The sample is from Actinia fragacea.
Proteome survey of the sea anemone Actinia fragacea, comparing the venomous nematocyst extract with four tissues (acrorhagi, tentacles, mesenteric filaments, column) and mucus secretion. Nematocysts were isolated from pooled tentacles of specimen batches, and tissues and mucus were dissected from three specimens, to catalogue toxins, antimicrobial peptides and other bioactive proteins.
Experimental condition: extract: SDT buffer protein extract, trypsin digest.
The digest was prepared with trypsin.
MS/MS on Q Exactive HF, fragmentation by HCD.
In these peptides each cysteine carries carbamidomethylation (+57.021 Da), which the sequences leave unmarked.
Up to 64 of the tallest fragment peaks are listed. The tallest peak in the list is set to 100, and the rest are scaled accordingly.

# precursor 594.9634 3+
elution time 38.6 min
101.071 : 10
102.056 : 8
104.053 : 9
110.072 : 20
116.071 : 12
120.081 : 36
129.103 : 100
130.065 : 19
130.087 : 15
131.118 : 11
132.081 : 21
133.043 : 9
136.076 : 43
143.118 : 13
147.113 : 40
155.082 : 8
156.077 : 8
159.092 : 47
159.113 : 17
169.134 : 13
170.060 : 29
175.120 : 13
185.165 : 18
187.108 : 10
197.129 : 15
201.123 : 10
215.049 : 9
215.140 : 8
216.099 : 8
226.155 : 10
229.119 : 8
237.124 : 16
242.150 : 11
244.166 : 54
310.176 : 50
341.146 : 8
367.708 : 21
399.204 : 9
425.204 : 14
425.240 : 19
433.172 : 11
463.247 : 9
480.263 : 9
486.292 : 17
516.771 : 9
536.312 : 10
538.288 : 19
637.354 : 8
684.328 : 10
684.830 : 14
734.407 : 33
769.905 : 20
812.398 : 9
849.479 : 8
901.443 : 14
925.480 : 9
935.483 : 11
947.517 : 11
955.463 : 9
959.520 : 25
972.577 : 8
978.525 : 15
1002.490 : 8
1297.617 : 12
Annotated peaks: none
ID: unknown
Measured neutral mass: 1781.868 Da